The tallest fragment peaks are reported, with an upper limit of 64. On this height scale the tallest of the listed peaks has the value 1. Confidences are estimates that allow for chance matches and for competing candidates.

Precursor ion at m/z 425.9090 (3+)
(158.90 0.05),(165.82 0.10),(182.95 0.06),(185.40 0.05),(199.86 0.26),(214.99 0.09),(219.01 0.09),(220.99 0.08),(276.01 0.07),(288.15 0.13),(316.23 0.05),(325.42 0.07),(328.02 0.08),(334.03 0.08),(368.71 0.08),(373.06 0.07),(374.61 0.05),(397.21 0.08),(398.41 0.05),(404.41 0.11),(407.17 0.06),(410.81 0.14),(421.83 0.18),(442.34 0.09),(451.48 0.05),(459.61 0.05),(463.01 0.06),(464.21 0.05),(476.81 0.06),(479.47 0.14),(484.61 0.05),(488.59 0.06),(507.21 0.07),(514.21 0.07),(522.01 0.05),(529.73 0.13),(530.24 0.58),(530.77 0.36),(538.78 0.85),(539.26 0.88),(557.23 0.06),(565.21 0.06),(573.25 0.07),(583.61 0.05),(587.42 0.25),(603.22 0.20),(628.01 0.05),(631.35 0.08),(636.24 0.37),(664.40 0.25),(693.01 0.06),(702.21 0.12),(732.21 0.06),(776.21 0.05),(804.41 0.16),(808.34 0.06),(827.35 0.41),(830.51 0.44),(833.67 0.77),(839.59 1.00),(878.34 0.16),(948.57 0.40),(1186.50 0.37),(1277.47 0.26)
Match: AQQVFAYIAHK (confidence 98%)
Mods: none
Molecular formula: C60H90N16O15
Backbone bonds with an ion: 7 of 10
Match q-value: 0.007
From protein: Electron transfer flavoprotein (dnm_006980, A0A975BGC6)
Location: 2-12
Species: Desulfonema magnum
Observed mass: 1274.705 Da
Residues whose order the peaks leave open: V4-F5, I8-H10
Fragment assignments:
ion	m/z
b2-NH3	182.95
b2	199.86
b5²⁺	288.15
y5²⁺	316.23
b3	328.02
b7²⁺	404.41
y9²⁺	539.26
b10²⁺	565.21
y10²⁺	603.22
y5	631.35
y6	702.21
b7	808.34
y8	948.57

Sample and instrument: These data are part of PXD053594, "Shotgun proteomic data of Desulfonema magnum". This one is from Desulfonema magnum str. Montpellier. Sample conditions: material: cells; medium: malate; extract: whole-cell lysate, in-solution tryptic digest (shotgun). The digest was prepared with trypsin. The mass spectrometer used for acquisition was Bruker Daltonics amaZon series. Expect fragment mass errors of up to 0.5 m/z.